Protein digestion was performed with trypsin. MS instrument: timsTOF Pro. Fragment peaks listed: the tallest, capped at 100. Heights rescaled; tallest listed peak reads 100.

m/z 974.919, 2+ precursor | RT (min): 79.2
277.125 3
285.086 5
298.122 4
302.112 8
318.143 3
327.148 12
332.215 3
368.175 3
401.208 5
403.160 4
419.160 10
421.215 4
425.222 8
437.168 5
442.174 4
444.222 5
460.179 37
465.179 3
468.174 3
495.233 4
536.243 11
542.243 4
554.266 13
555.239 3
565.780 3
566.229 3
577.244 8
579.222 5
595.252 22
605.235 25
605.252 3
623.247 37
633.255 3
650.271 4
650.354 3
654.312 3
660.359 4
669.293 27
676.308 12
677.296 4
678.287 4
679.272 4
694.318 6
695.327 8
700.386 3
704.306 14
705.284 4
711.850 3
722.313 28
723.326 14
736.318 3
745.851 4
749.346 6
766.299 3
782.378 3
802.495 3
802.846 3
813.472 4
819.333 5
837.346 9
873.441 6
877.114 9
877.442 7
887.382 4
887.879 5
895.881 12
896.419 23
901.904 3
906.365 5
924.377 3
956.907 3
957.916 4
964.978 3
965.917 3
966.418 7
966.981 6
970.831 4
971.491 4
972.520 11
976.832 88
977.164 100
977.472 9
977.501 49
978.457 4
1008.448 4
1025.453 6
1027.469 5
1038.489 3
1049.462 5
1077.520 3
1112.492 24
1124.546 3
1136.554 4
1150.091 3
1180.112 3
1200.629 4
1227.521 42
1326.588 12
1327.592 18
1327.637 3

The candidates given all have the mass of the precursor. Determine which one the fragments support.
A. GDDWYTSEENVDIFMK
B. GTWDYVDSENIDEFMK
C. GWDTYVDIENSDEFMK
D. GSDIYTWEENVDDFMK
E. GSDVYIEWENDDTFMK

Pick B, GTWDYVDSENIDEFMK.

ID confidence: probable, 95%
Assigned peaks:
327.148	b3-18
403.160	internal TWD
425.222	y3
442.174	b4-18
460.179	b4
465.179	internal WDY
554.266	y4
566.229	internal TWDY
595.252	a5
605.235	b5-18
605.252	y10-18^2
623.247	b5
669.293	y5
694.318	a6
704.306	b6-18
722.313	b6
736.318	y12-18^2
782.378	y6
802.846	y13^2
819.333	b7-18
837.346	b7
887.382	y14-17^2
887.879	y14-17^2 isotope
895.881	y14^2
896.419	y7
906.365	b8-18
924.377	b8
965.917	precursor-18^2
966.418	precursor-17^2
1008.448	y8-17
1025.453	y8
1112.492	y9
1227.521	y10
1326.588	y11
1327.592	y11 isotope
Further peaks fit a co-eluting peptide: EGQSTFVEVVVDGNPFPK [z=2] - b7 749.346, y8 873.441, y9 972.520, y11 1200.629